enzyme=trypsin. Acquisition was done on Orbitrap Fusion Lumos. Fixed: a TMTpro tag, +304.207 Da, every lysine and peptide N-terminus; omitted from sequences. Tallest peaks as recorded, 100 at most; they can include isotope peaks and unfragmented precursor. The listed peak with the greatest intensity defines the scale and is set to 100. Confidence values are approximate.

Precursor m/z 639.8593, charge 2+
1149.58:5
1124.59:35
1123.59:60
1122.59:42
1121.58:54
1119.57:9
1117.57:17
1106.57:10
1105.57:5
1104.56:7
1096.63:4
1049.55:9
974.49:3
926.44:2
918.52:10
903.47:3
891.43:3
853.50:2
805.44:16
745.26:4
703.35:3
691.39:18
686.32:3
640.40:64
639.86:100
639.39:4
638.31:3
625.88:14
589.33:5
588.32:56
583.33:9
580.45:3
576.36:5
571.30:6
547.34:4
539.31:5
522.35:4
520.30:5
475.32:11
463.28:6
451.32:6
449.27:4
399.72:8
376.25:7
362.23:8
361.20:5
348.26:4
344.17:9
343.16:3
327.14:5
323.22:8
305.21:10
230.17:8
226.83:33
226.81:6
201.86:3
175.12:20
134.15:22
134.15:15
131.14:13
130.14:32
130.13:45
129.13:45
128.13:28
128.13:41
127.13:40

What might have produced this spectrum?
ASIDNLWR (99%)

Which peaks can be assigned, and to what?
- 127.13: tag reporter
- 128.13: tag reporter
- 128.13: tag reporter
- 129.13: tag reporter
- 130.13: tag reporter
- 130.14: tag reporter
- 131.14: tag reporter
- 134.15: tag reporter
- 134.15: tag reporter
- 175.12: y1
- 305.21: cleaved tag
- 343.16: int. IDN
- 344.17: y2-NH3
- 348.26: a1
- 361.20: y2
- 376.25: b1
- 463.28: b2
- 571.30: y4-NH3
- 576.36: b3
- 588.32: y4
- 589.33: y4 isotope
- 639.86: parent++
- 686.32: y5-NH3
- 691.39: b4
- 703.35: y5
- 805.44: b5
- 903.47: y7
- 918.52: b6

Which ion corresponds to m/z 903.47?
m/z 903.47 = y7; the last 7 residues (SIDNLWR), charge 1+.

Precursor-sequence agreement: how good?
Theory gives m/z 639.8599; the error is then -1.0 ppm.